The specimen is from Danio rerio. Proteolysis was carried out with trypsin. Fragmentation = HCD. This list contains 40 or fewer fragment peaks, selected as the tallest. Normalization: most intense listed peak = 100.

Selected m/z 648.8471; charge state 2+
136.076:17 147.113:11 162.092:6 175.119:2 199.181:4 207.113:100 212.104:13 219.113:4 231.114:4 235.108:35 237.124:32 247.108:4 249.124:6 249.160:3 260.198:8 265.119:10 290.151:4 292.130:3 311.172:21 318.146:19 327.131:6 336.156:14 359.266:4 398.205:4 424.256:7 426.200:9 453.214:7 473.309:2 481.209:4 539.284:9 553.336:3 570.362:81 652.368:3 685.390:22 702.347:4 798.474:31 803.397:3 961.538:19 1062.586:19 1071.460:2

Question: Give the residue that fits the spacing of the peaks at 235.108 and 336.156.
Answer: Observed difference: 101.048. Matching residue: threonine (T). Residue mass: 101.048.

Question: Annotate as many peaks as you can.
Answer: 147.113 = y1 +K, 260.198 = y2 +L, 359.266 = y3 +V, 473.309 = y4 +N, 570.362 = y5 +P, 685.390 = y6 +D, 798.474 = y7 +I, 961.538 = y8 +Y, 1062.586 = y9 +T, 235.108 = b2 +SF, 336.156 = b3 +T, 553.336 = y5-17, 318.146 = b3-18, 481.209 = b4-18, 207.113 = a2, 212.104 = internal PN, 231.114 = internal FT-18, 237.124 = internal TY-28, 247.108 = internal TY-18, 249.124 = internal FT, 265.119 = internal TY, 311.172 = internal PNV, 327.131 = internal DPN, 424.256 = internal PNVL, 426.200 = internal DPNV, 136.076 = imm(Y)

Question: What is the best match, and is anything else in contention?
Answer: SFTYIDPNVLK
Estimated probability: 99%